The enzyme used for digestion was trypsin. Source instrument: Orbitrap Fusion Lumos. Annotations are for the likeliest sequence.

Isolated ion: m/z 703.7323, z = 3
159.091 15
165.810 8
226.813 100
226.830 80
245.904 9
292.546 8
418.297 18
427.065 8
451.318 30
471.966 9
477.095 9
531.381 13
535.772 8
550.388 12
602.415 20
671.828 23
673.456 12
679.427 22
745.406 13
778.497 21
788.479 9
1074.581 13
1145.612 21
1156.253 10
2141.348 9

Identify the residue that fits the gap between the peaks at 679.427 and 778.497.
They sit 99.070 apart, and that matches valine (V) (residue mass 99.068).

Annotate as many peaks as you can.
  451.318 y1
  550.388 y2
  679.427 y3
  778.497 y4
  418.297 b1
  531.381 b2
  602.415 b3
  673.456 b4
  788.479 b5
  1074.581 b8
  1145.612 b9
  159.091 imm. W

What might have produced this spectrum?
[TMTpro]-IIAADNGDAWVEVK[TMTpro] - 0.99